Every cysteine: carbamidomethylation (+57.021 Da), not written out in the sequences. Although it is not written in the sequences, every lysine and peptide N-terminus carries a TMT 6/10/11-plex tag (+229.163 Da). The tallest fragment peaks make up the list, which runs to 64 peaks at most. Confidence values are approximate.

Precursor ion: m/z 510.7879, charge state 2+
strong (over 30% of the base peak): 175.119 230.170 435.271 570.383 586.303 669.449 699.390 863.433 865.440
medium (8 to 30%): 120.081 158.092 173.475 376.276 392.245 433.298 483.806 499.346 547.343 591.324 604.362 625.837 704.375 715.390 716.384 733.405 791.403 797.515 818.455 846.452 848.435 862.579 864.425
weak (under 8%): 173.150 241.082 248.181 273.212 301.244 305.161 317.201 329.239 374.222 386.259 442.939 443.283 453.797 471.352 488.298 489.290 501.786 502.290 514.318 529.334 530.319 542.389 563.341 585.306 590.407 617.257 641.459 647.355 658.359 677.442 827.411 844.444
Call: SGPDLFR (0.90)
Calculated mass: 1019.5603 Da | Bonds covered: 5 of 6 | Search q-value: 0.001 | Protein: TmcB/TmcC TPR repeats domain-containing protein (CHLRE_01g004124v5, A0A2K3E4X8) | Position in protein: 1876-1882 | Taxon: Chlamydomonas reinhardtii | Order taken from the database: P3-D4
Peak assignments:
mz,ion
175.12,y1+
435.27,y3+
647.36,y5+
704.38,y6+
317.20,b1+
374.22,b2+
586.30,b4+
699.39,b5+
846.45,b6+
158.09,y1-NH3+
305.16,y2-NH3+
443.28,a3+
818.46,a6+
501.79,prec-H2O++
120.08,imm(F)
230.17,intact tag
502.29,prec-H2O++ 13C

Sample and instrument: Origin (species): Chlamydomonas reinhardtii. Recorded for this sample: material: extracellular vesicles from culture medium. The digest was prepared with trypsin. Note that the data were acquired on Orbitrap Fusion with HCD fragmentation.